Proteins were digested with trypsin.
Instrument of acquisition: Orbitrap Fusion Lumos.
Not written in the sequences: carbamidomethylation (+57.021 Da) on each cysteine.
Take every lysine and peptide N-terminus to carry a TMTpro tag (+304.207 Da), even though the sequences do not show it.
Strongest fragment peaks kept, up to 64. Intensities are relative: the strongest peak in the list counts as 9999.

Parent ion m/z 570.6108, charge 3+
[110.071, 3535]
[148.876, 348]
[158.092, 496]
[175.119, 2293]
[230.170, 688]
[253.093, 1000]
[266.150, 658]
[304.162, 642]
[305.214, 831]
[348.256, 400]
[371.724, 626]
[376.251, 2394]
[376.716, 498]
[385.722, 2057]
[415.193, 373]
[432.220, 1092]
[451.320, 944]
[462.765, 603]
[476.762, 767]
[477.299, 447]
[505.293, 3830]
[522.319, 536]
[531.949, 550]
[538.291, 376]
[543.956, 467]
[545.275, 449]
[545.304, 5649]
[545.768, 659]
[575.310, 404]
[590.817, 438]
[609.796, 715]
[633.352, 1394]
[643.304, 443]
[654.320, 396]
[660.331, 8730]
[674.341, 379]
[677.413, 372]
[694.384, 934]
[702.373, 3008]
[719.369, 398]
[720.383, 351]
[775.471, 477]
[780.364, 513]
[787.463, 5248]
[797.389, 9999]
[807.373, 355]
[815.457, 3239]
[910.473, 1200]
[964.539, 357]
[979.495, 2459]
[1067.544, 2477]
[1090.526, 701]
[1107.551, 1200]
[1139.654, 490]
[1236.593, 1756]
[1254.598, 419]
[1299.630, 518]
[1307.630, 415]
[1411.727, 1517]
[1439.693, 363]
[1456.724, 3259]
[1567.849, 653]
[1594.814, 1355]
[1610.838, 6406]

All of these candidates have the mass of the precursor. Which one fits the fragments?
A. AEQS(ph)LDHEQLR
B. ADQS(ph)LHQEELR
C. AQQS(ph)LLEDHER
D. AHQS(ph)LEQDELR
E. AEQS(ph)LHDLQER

Choose E, AEQS(ph)LHDLQER. The counts of b and y ions that match are 7 for A, 3 for B, 3 for C, 3 for D and 10 for E.

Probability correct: 0.99
Interpreted peaks: {"175.119": "y1", "304.162": "y2", "432.220": "y3", "545.304": "y4", "660.331": "y5", "797.389": "y6", "910.473": "y7", "376.251": "b1", "505.293": "b2", "633.352": "b3", "158.092": "y1-NH3", "415.193": "y3-NH3", "643.304": "y5-NH3", "780.364": "y6-NH3", "979.495": "y8-H3PO4", "1107.551": "y9-H3PO4", "1236.593": "y10-H3PO4", "702.373": "b4-H3PO4", "815.457": "b5-H3PO4", "476.762": "b6-H3PO4 2+", "1067.544": "b7-H3PO4", "590.817": "b8-H3PO4 2+", "719.369": "b10-H3PO4 2+", "348.256": "a1", "477.299": "a2", "253.093": "internal HD", "110.071": "immonium H", "305.214": "cleaved tag"}